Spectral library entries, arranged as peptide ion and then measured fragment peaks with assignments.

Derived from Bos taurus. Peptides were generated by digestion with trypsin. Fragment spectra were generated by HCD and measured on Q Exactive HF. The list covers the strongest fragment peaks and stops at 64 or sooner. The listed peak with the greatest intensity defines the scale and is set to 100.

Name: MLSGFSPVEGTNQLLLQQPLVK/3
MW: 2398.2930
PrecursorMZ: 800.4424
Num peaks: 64
120.081 7 F immonium
130.087 9 y1-17
147.113 24 y1
169.133 11 internal-PV-28
172.115 16
183.149 9 internal-PL-28
197.128 9 internal-PV
199.180 11 internal-LL-28
200.139 10
211.144 17 internal-PL
214.155 5 internal-QL-28
217.137 81 a2
227.176 8 internal-LL
228.134 5
242.150 12 internal-QL
243.109 10 internal-NQ
245.132 33 b2
246.181 17 y2
257.125 10 internal-QQ
292.129 12 internal-SGF
310.213 12 internal-PLV
326.172 8 internal-PVE
332.164 8 b3
370.211 5 internal-LQQ
379.159 7 internal-SGFS
401.179 5 internal-GTNQ
413.201 6 internal-SPVE
423.170 6
450.235 6
456.318 100 y4
508.257 11 a5
530.214 5
536.252 9 b5
566.364 13
567.352 21 y5-17
575.279 5
584.375 20 y5
595.288 5 a6
598.279 7 internal-PVEGTN
605.273 10 b6-18
615.308 8
623.284 14 b6
674.810 10
679.416 6
694.428 8
695.410 19 y6-17
709.311 7
712.433 42 y6
726.340 21
813.366 9
819.406 13 b8
825.517 74 y7
839.422 6
938.603 77 y8
948.428 8
1051.688 29 y9
1088.497 7 b11-18
1104.499 11
1106.512 7 b11
1179.741 6 y10
1220.552 5 b12
1331.596 5 b13-17
1348.623 13 b13
1451.858 6 y13
Chance of being right: 99%

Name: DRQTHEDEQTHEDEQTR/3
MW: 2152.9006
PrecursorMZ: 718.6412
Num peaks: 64
110.071 40 H immonium
175.118 19 y1
227.490 14
272.135 9 b2
319.652 7 b5(2+)
384.173 14 b6(2+)
404.223 12 y3
441.688 39 b7(2+)
448.696 7 y7-18(2+)
457.701 71 y7(2+)
492.210 12
501.238 8 b4
506.209 39 b8(2+)
508.224 22 y8(2+)
514.724 16
533.265 44 y4
556.241 13
563.248 10 y9-18(2+)
563.741 14 y9-17(2+)
570.242 33 b9(2+)
570.736 22
598.758 11
611.758 22 b10-18(2+)
620.759 19 b10(2+)
627.767 14 y10-18(2+)
636.772 20 y10(2+)
637.282 15
638.297 16 b5
648.290 54 y5
666.785 9
674.289 9
674.627 14
675.293 15
680.298 51 y16(3+)
680.778 9 b11-17(2+)
687.839 14
689.284 8 b11(2+)
689.802 10
694.288 12 y11(2+)
697.956 7
698.629 10
703.964 11
706.961 9
707.296 23
712.639 51 parent-18(3+)
712.968 100 parent-17(3+)
754.313 13
759.318 14 y6-18
767.343 18 b6
777.335 94 y6
811.329 19 b13(2+)
875.839 7 b14(2+)
882.367 44 b7
914.395 65 y7
1011.412 18 b8
1015.194 8
1015.435 47 y8
1139.467 21 b9
1143.494 10 y9
1196.471 11
1212.529 8
1222.501 16 b10-18
1240.517 20 b10
1241.503 8
Chance of being right: 99%